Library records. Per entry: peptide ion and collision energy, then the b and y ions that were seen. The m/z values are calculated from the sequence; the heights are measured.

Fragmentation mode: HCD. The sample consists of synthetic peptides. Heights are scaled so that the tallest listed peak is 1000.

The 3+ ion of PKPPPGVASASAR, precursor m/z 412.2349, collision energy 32
[175.119]=150 "y1"
[226.155]=180 "b2"
[246.132]=10 "y5++"
[246.156]=30 "y2"
[281.651]=10 "y6++"
[287.671]=20 "b6++"
[323.208]=220 "b3"
[333.188]=290 "y3"
[337.205]=70 "b7++"
[372.724]=20 "b8++"
[404.225]=430 "y4"
[408.222]=120 "y9++"
[420.261]=100 "b4"
[456.749]=280 "y10++"
[491.257]=1000 "y5"
[505.275]=180 "y11++"
[562.294]=980 "y6"
[574.335]=140 "b6"
[661.363]=70 "y7"
[673.403]=80 "b7"
[718.384]=180 "y8"
[744.440]=10 "b8"
[815.437]=170 "y9"
[912.490]=30 "y10"

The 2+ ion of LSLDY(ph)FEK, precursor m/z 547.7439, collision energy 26
[147.113]=60 "y1"
[201.123]=480 "b2"
[276.155]=20 "y2"
[423.224]=40 "y3"
[429.234]=40 "b4"
[447.686]=410 "y6++"
[491.202]=100 "y7++"
[666.253]=160 "y4"
[781.280]=560 "y5"
[894.365]=1000 "y6"
[948.375]=20 "b7"
[981.396]=930 "y7"

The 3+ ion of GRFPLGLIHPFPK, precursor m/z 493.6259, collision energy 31
[147.113]=310 "y1"
[214.130]=70 "b2"
[244.166]=1000 "y2"
[244.647]=30 "y4++"
[286.171]=20 "b5++"
[313.176]=390 "y5++"
[314.682]=120 "b6++"
[361.198]=410 "b3"
[369.719]=120 "y6++"
[371.224]=140 "b7++"
[391.234]=160 "y3"
[426.261]=60 "y7++"
[454.771]=90 "y8++"
[488.287]=980 "y4"
[496.295]=700 "b9++"
[544.822]=250 "b10++"
[559.840]=50 "y10++"
[571.335]=80 "b5"
[618.356]=800 "b11++"
[625.346]=300 "y5"
[628.357]=560 "b6"
[711.424]=240 "y12++"
[738.430]=160 "y6"
[741.441]=810 "b7"
[851.514]=40 "y7"
[854.525]=800 "b8"
[908.535]=150 "y8"
[991.584]=120 "b9"

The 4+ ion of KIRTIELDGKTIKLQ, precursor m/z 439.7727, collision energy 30
[147.076]=647 "y1"
[167.117]=29 "b4+++"
[242.186]=176 "b2"
[251.173]=59 "y4++"
[260.160]=353 "y2"
[301.697]=176 "y5++"
[306.713]=29 "b5++"
[365.745]=59 "y6++"
[371.235]=294 "b6++"
[388.255]=823 "y3"
[394.255]=882 "y7++"
[427.777]=176 "b7++"
[451.769]=88 "y8++"
[456.945]=29 "b12+++"
[485.290]=647 "b8++"
[499.643]=88 "b13+++"
[501.340]=706 "y4"
[505.635]=118 "y13+++"
[508.311]=118 "y9++"
[513.801]=176 "b9++"
[537.338]=294 "b14+++"
[543.330]=647 "y14+++"
[572.832]=88 "y10++"
[577.848]=118 "b10++"
[602.387]=1000 "y5"
[612.419]=59 "b5"
[628.372]=118 "b11++"
[629.374]=29 "y11++"
[684.914]=118 "b12++"
[741.462]=265 "b6"
[854.546]=59 "b7"
[969.573]=59 "b8"
[1026.594]=88 "b9"